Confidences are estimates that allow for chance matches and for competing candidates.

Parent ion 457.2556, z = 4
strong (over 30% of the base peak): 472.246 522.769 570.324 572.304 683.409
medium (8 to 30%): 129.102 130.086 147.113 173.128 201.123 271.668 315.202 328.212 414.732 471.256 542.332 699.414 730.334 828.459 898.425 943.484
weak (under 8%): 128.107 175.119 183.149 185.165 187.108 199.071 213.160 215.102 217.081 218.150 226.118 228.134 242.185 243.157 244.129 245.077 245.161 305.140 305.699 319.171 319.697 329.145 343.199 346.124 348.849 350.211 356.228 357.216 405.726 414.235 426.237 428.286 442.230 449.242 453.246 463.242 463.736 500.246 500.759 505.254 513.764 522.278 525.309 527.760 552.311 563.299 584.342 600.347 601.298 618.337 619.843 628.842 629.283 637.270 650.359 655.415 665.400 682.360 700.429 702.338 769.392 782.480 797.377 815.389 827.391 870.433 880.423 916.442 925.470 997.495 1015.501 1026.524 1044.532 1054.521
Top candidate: GGIKDVLVTN[+0.9840]EVREPAK
Confidence in the match: 0.99
Mods: deamidation on N10; Theoretical neutral mass: 1824.9945 Da; Explained intensity: 80%; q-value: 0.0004; Protein match: 3-hydroxy-D-aspartate aldolase (bhcC, A1B8Z1); Species: Paracoccus denitrificans; Observed mass: 1824.993 Da
Ion assignments:
y1+: 147.113
y2+: 218.150
y3+: 315.202
y5+: 600.347
y6+: 699.414
y6++: 350.211
y7+: 828.459
y7++: 414.732
y8+: 943.484
y8++: 472.246
y9+: 1044.532
y9++: 522.769
y9+++: 348.849
y10++: 572.304
y11++: 628.842
b3+: 228.134
b4+: 356.228
b5+: 471.256
b6+: 570.324
b7+: 683.409
b8+: 782.480
y1-H2O+: 129.102
y1-NH3+: 130.086
y2-NH3+: 201.123
y4-H2O+: 426.237
y7-H2O++: 405.726
y8-H2O+: 925.470
y8-H2O++: 463.242
y8-NH3++: 463.736
y9-H2O+: 1026.524
y9-H2O++: 513.764
y10-H2O++: 563.299
y11-H2O++: 619.843
b5-H2O+: 453.246
b6-H2O+: 552.311
b7-H2O+: 665.400
a6+: 542.332
a7+: 655.415
VL-CO internal: 185.165
DV-CO internal: 187.108
TN[+0.9840]-H2O internal: 199.071
VL internal: 213.160
DV internal: 215.102
TN[+0.9840] internal: 217.081
IK internal: 242.185
KD internal: 244.129
N[+0.9840]E internal: 245.077
KDV internal: 343.199
TN[+0.9840]E internal: 346.124
IKD internal: 357.216
GIKD internal: 414.235
N[+0.9840]EVR internal: 500.246

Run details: Organism of origin: Paracoccus denitrificans SD1. The sample: material: cells. Proteins were digested with trypsin. The instrument was Orbitrap Exploris 480, and the fragmentation method was HCD.